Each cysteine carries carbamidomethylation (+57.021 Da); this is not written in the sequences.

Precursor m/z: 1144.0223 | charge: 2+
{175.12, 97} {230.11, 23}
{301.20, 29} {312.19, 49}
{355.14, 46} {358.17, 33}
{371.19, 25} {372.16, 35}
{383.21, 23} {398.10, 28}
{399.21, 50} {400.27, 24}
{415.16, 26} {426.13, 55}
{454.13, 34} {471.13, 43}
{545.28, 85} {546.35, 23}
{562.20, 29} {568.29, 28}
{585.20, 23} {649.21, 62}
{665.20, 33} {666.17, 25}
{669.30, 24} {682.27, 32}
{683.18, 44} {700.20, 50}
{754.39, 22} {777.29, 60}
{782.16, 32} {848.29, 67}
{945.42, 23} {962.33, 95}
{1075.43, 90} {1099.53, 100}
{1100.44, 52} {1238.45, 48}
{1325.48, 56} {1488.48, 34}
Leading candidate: LGDNANDVYSYLNAQSYSHR
Confidence: firm
Mods: none
Intensity explained: 61%
Bonds covered: 13 of 19
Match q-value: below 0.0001
Order taken from the database: L1-A5, Y9-S10, L12-N13
Peaks accounted for:
175.12: y1
312.19: y2
383.21: b4-NH3
399.21: y3
454.13: b5-NH3
471.13: b5
562.20: y4
568.29: b6-NH3
585.20: b6
649.21: y5
682.27: b7-H2O
683.18: b7-NH3
700.20: b7
777.29: y6
782.16: b8-NH3
848.29: y7
945.42: y8-NH3 or b9-NH3
962.33: y8 or b9
1075.43: y9
1238.45: y10
1325.48: y11 or b12
1488.48: y12

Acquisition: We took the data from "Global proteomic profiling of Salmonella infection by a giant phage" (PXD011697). Source organism: Salmonella phage SPN3US. Sample conditions: material: cells; medium: M9CA medium with glucose. Digestion protease: trypsin. Acquired on Orbitrap Fusion Lumos. Low-resolution MS/MS; allow 0.5 m/z on fragment masses.